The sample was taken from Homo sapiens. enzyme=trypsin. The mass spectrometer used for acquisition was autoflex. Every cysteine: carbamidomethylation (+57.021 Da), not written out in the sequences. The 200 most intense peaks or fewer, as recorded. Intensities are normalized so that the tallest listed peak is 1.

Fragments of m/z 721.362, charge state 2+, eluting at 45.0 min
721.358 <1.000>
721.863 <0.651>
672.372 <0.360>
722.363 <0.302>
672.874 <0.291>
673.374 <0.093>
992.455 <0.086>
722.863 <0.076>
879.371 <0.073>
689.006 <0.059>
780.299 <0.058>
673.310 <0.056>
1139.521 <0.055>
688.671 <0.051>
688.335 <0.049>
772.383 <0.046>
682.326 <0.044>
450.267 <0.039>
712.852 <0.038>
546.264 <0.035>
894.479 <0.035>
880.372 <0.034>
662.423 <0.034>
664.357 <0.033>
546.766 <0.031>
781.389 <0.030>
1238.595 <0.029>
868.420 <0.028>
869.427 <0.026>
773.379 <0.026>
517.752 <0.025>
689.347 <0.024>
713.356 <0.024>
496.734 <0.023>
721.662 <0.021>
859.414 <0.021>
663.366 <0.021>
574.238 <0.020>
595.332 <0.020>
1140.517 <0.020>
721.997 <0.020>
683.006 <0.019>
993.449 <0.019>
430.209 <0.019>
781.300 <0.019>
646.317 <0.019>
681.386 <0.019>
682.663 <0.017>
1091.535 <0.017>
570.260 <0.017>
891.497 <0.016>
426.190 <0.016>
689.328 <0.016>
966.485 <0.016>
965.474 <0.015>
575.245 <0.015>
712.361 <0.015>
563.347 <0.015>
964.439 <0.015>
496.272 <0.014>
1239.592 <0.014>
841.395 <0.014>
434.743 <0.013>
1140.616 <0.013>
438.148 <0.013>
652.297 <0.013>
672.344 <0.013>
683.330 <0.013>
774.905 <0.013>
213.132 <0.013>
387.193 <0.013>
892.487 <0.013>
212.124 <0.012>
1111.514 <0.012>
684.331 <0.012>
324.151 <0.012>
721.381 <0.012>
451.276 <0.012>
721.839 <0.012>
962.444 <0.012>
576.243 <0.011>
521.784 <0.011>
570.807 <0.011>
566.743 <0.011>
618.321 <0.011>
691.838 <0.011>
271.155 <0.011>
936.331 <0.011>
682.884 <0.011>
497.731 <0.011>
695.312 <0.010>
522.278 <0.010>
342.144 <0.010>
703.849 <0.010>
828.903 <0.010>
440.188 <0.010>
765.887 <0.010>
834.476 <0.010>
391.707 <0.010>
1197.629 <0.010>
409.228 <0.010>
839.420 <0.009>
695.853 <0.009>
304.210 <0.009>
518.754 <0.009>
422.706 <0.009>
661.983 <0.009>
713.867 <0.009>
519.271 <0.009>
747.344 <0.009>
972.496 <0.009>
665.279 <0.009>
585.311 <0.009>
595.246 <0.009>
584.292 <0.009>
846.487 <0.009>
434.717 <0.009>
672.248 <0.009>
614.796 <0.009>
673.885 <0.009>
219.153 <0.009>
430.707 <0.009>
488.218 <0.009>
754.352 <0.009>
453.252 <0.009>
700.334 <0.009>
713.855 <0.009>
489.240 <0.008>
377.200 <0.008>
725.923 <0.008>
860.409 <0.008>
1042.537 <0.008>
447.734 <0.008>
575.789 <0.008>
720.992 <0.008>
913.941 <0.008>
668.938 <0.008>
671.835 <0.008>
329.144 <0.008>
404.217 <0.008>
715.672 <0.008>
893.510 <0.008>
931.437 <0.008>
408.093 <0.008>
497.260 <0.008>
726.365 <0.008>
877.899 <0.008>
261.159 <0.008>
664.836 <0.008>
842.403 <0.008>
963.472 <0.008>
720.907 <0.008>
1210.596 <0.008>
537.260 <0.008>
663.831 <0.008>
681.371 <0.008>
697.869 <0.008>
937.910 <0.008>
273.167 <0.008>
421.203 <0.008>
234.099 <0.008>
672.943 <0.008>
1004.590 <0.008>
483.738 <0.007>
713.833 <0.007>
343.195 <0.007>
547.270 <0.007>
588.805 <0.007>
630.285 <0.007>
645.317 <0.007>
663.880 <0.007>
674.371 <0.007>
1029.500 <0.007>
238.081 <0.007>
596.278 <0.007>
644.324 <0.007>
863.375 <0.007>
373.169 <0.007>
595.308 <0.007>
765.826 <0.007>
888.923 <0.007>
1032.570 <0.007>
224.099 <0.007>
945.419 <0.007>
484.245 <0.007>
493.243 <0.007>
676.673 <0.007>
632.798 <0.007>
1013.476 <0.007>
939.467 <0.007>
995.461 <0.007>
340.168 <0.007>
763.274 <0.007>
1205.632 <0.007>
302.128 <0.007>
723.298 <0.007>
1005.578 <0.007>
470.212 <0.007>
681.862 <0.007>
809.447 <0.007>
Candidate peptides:
1. RNS[Phospho]LGGDVLFVGK | 99%
Modifications: phosphorylation on S3
Formula: C60H101N18O21P
Share of listed intensity explained: 47%
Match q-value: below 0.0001
Source protein: 5'-3' exoribonuclease 2 (XRN2, Q9H0D6)
Position in protein: 676-688
Species: Homo sapiens
Observed mass: 1440.709 Da
Ion assignments: {"261.159": "int LF", "271.155": "b2", "329.144": "int GGDV", "340.168": "b3-H3PO4", "409.228": "y8-NH3²⁺", "438.148": "b3", "440.188": "b8²⁺", "450.267": "y4", "453.252": "b4-H3PO4", "488.218": "b9-NH3²⁺", "496.734": "b9²⁺", "563.347": "y5", "570.260": "b10²⁺", "570.807": "b11-H3PO4²⁺", "662.423": "y6", "665.279": "b6", "672.372": "precursor-H3PO4²⁺", "672.874": "precursor-H3PO4²⁺ iso1", "673.374": "precursor-H3PO4²⁺ iso2", "682.326": "b7-H3PO4", "712.361": "precursor-H2O²⁺", "712.852": "precursor-NH3²⁺", "713.356": "precursor-NH3²⁺ iso1", "713.855": "precursor-NH3²⁺ iso2", "721.358": "precursor²⁺", "763.274": "b7-NH3", "780.299": "b7", "781.300": "b7 iso1", "781.389": "b8-H3PO4", "834.476": "y8", "879.371": "b8", "880.372": "b8 iso1", "891.497": "y9", "894.479": "b9-H3PO4", "992.455": "b9", "1004.590": "y10", "1139.521": "b10", "1140.517": "b10 iso1", "1140.616": "b11-H3PO4", "1197.629": "b12-H3PO4", "1210.596": "a11", "1238.595": "b11", "1239.592": "b11 iso1"}